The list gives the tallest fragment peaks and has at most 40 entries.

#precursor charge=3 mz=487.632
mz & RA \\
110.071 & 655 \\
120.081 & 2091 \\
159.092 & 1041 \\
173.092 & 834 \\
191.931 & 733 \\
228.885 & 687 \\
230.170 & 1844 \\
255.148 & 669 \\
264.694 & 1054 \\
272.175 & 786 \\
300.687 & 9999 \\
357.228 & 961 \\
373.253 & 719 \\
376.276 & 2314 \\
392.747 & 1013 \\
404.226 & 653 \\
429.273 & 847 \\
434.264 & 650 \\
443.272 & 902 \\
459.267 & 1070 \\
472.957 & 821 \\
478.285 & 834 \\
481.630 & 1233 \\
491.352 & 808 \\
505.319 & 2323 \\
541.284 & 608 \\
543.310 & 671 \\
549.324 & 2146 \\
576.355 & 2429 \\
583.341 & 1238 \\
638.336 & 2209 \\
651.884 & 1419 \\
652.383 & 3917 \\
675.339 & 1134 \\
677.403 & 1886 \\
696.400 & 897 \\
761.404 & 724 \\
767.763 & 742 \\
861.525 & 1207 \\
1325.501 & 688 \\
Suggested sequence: [TMT6plex]-RVDLATAEK[TMT6plex]
Est. probability: 0.99
PTMs: a TMT 6/10/11-plex tag on the N-terminus and a TMT 6/10/11-plex tag on K9; Formula: C58[13C]8H115N15[15N]2O19; Cleavages seen: 6 of 8; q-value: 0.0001; From protein: Bifunctional purine biosynthesis protein PurH (purH, A0A0M2G5V7)
Fragment matches: {"y1": 376.276, "y2": 505.319, "y3": 576.355, "y4": 677.403, "y6": 861.525, "b3++": 300.687, "b4++": 357.228, "b5++": 392.747, "b6++": 443.272, "b8++": 543.310, "b3-NH3": 583.341, "b6-H2O++": 434.264, "precursor-H2O+++": 481.630, "internal AT": 173.092, "whole tag": 230.170}
Probable second peptide in the scan: [TMT6plex]-TFAFQPHQTR [z=3] - y3 404.226, b2 478.285, y4 541.284, b3 549.324, y5 638.336

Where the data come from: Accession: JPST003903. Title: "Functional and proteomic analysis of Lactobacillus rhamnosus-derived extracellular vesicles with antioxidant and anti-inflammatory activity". organism=Lacticaseibacillus rhamnosus. The study compares the proteomes of naturally secreted extracellular vesicles (EVs) and artificially generated cell-derived vesicles (CDVs) from a water kefir isolate of Lactobacillus rhamnosus. The vesicle types were also compared in antioxidant and anti-inflammatory cell assays. Six samples were TMT 6-plex labelled and pooled into one LC-MS/MS run. Recorded for this sample: strain: BS-Pro-8 (KCTC 15876BP); material: bacterial vesicles (extracellular vesicles and cell-derived vesicles, pooled); method: TMT 6-plex, nano-LC C18, Orbitrap Exploris 480; tmt channels: extracellular vesicles and cell-derived vesicles. The protease used was trypsin. The experiment used HCD for fragmentation.